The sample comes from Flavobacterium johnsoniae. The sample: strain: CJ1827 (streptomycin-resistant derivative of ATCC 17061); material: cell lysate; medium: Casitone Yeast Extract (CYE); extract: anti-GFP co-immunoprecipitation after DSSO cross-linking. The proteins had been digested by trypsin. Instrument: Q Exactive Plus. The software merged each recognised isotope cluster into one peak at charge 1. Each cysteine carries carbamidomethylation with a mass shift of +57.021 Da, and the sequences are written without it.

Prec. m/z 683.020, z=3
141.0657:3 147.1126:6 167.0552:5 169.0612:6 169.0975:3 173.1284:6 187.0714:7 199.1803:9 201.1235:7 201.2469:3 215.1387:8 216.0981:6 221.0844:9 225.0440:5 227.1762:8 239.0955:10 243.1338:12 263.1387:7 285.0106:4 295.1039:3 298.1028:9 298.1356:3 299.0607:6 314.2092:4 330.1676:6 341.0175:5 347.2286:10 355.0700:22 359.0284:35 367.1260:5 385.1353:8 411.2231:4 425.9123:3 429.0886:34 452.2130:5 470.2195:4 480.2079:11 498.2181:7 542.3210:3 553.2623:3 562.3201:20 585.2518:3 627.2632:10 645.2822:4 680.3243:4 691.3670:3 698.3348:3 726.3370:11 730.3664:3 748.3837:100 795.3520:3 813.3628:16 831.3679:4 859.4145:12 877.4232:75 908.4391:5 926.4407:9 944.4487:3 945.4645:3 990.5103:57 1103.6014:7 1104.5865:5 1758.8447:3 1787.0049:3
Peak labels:
147.1126  y1+
169.0612  b2-H2O+
173.1284  internal-SI-CO
187.0714  b2+
199.1803  internal-LL-CO
201.1235  internal-SI
215.1387  internal-IE-CO
216.0981  internal-SQ
227.1762  internal-LL
243.1338  internal-IE
298.1028  b3-H2O+
314.2092  internal-SLL
330.1676  internal-ESI
347.2286  y3+
385.1353  b4-H2O+
498.2181  b5-H2O+
562.3201  y5+
627.2632  b6-H2O+
645.2822  b6+
691.3670  y6+
726.3370  b7-H2O+
730.3664  y7-H2O+
748.3837  y7+
813.3628  b8-H2O+
831.3679  b8+
859.4145  y8-H2O+
877.4232  y8+
926.4407  b9-H2O+
944.4487  b9+
990.5103  y9+
1103.6014  y10+
Top candidate: EGESIEVSLLLEGESQSLK, probability 99%
PTMs: none
Formula: C87H147N21O35
Calculated monoisotopic mass: 2046.0368 Da
Share of listed intensity explained: 67%
Bonds covered: 11 of 18
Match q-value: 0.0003
Protein match: Outer membrane receptor proteins, mostly Fe transport (SAMN05444388_101690, A0A1M5H4G5)
Residues: 96-114
Precursor neutral mass: 2046.038 Da
Order not shown by the fragments: E1-G2, E3-E6, V7-S8, S15-Q16, S17-L18